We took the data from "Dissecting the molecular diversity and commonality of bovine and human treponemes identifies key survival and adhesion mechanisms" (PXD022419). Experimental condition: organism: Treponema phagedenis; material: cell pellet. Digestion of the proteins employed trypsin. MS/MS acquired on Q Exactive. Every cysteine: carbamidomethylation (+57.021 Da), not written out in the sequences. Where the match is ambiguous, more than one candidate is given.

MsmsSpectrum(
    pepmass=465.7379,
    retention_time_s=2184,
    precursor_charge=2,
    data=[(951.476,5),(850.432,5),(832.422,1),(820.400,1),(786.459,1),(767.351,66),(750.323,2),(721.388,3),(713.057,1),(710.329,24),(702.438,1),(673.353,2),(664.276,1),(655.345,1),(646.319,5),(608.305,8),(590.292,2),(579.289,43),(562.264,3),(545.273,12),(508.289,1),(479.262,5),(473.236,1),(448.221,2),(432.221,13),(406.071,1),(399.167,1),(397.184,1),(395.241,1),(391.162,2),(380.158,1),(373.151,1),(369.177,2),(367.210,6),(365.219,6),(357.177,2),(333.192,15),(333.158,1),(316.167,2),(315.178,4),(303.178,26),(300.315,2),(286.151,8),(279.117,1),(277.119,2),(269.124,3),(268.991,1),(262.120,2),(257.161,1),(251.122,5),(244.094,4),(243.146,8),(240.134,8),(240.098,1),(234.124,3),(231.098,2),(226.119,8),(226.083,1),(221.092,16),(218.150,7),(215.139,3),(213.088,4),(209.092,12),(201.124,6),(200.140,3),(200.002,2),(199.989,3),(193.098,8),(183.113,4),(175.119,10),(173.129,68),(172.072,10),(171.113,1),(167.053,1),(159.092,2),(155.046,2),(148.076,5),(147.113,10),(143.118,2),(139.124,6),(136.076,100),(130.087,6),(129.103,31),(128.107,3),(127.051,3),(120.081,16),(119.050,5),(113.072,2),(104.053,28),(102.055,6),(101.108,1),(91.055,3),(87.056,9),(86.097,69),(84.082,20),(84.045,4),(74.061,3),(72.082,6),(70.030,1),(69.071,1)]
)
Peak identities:
mz,ion
86.10,imm. L/I
129.10,y1-H2O
84.08,imm. K-NH3
333.19,y2
545.27,y4
147.11,y1
172.07,b2
87.06,imm. N
130.09,y1-NH3
646.32,y5
74.06,imm. T
369.18,b4-NH3
159.09,imm. W
448.22,y3
155.05,b2-NH3
316.17,y2-NH3
257.16,a3
399.17,internal PDW
101.11,imm. K
Top hit: GNITPDWK (0.99)
PTMs: none; Formula: C42H63N11O13; Calculated monoisotopic mass: 929.4607 Da; Mass error: +0.6 ppm; Matched intensity: 24%; Cleavages seen: 6 of 7; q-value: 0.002; Observed mass: 929.461 Da; Stretches of unproven order: G1-N2
Apparently also in the isolation window: SLNKTEIENFAK, charge 3, m/z 465.25; its peaks: b2 201.12, y2 218.15, y3 365.22, y4 479.26, y5 608.31, b6 673.35, y6 721.39, y7 850.43, y8 951.48